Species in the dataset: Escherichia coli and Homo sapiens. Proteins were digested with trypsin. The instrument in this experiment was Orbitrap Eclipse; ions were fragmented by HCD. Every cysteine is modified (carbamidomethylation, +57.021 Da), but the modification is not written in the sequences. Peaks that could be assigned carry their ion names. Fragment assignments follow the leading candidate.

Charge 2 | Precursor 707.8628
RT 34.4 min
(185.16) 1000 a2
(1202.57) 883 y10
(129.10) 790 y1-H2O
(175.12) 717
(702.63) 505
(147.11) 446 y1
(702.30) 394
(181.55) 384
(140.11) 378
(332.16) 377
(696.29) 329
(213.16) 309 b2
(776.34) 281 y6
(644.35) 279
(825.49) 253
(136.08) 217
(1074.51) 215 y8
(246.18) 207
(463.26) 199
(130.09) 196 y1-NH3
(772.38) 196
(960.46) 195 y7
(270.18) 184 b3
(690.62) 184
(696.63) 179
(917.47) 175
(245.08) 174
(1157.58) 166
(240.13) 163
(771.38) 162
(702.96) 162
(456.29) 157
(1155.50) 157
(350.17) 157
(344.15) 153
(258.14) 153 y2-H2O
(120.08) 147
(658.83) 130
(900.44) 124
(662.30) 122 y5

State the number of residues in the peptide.
Its length is 12 residues.

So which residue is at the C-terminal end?
It is lysine (K).

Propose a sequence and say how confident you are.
{"VIGANK[Propionyl]NQEEEK": "very likely"}

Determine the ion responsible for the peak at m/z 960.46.
Identity of m/z 960.46: y7 - the last 7 residues (KNQEEEK), charge 1+.